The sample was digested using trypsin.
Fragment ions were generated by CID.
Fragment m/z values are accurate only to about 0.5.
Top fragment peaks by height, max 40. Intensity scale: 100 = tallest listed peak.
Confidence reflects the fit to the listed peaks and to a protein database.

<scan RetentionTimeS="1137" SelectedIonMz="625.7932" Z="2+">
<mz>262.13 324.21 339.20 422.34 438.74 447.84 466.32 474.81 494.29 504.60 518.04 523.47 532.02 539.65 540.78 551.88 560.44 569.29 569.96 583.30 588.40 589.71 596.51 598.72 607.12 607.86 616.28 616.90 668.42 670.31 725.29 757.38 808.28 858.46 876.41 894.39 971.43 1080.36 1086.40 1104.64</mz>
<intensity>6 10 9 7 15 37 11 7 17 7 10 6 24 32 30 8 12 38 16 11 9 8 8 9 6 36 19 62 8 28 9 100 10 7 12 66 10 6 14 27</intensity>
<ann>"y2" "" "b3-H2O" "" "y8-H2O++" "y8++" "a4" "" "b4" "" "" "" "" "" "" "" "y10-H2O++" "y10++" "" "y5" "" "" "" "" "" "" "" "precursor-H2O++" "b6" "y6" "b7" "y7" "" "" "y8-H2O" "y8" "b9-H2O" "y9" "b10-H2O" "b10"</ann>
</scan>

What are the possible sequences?
LGWHSSGTYDK
Reliability: 0.99

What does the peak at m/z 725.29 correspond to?
m/z 725.29 represents b7, namely the first 7 residues (LGWHSSG), charge 1+.

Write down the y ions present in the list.
y2, y5, y6, y7, y8, y9 and y10.